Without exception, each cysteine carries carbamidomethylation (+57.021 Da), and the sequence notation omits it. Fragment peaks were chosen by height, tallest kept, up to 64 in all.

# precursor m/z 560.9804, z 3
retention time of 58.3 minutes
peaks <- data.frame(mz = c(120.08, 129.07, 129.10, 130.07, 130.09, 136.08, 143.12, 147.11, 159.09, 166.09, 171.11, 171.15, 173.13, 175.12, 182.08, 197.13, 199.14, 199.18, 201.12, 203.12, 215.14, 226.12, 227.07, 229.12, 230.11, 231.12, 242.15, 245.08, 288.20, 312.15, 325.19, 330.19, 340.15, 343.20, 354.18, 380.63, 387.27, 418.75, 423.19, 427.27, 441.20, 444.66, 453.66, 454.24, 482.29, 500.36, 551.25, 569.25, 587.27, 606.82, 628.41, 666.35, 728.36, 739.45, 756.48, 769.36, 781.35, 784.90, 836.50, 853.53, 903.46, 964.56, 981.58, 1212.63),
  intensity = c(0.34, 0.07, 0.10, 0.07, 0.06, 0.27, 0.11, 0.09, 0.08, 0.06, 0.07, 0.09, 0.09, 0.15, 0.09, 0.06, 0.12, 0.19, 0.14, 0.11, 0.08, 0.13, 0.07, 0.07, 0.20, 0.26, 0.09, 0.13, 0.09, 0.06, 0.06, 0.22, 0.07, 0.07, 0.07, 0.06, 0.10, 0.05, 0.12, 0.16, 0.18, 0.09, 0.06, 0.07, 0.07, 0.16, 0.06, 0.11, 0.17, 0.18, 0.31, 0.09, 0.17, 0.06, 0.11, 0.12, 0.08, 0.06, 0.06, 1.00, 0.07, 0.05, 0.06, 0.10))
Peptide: EDITQIQPQQLVLR, probability 0.99
PTMs: none | Formula: C73H125N21O24 | Share of listed intensity explained: 41% | Bonds covered: 10 of 13 | Species: Homo sapiens | Stretches of unproven order: E1-D2, I3-Q5
Peak annotations: y7 853.53 | y5 628.41 | b4-H2O 441.20 | b5 587.27 | y4 500.36 | y7++ 427.27 | y1 175.12 | b2 245.08 | b5-H2O 569.25 | y6 756.48 | y3 387.27 | y2 288.20 | int ITQ 343.20 | int QPQ 354.18 | b3-H2O 340.15 | b2-H2O 227.07 | int ITQ-H2O 325.19 | y6-NH3 739.45 | y7-NH3 836.50 | y8 981.58 | y8-NH3 964.56 | y7-NH3++ 418.75

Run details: The sample was taken from Homo sapiens. Lysis, acetone precipitation, two-step trypsin digestion, high-pH fractionation into 8 fractions, nano-LC (3 h gradient, C18) on an Orbitrap mass spectrometer, MaxQuant SILAC quantification. Sample conditions: run type: fraction series; material: primary fibroblasts, quiescent; genotype: mixed 1:1: Atg5 knockout and wild type with vector; method: SILAC 13C6 Arg/Lys heavy (wild type) vs light (Atg5-/-), high-pH fractionation, Q Exactive; silac mix: heavy wild type plus vector, light Atg5-/-; fraction: fraction 4. The data were collected using HCD fragmentation.